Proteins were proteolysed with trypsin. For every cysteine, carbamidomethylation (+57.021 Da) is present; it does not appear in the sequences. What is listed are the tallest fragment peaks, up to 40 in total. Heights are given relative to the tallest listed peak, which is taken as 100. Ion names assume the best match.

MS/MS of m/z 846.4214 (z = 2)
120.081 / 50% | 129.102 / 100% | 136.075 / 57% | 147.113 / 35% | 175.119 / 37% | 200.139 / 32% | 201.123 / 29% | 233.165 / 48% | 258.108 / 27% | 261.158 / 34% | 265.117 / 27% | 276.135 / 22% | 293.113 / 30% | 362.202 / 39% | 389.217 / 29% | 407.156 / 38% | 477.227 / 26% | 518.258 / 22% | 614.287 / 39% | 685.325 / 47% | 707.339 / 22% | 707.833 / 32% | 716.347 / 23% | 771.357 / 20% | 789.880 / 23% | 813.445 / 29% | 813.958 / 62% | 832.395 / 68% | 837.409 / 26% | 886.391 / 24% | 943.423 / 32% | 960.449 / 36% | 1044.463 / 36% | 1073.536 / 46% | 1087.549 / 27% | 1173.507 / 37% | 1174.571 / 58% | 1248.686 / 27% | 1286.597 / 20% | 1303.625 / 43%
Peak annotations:
ion	m/z
y1 +K	147.113
y4 +SGA	362.202
y5 +D	477.227
y6 +H	614.287
y7 +A	685.325
y8 +F	832.395
y9 +Q	960.449
y10 +L	1073.536
y11 +T	1174.571
y12 +E	1303.625
y13^2+ +Q	716.347
y14^2+ +F	789.880
b2 +LF	261.158
b3 +Q	389.217
b4 +E	518.258
y1-H2O	129.102
y2-H2O	200.139
y2-NH3	201.123
y9-NH3	943.423
y12-NH3	1286.597
y13-H2O^2+	707.339
y13-NH3^2+	707.833
a2	233.165
prec-H2O^2+	837.409
internal QE	258.108
internal FQ	276.135
imm(F)	120.081
Best match: LFQETLQFAHDSGAK
Confidence in the match: near certain, 99%
PTMs: none
Monoisotopic mass: 1690.8315 Da
Error: -1.9 ppm
Measured neutral mass: 1690.828 Da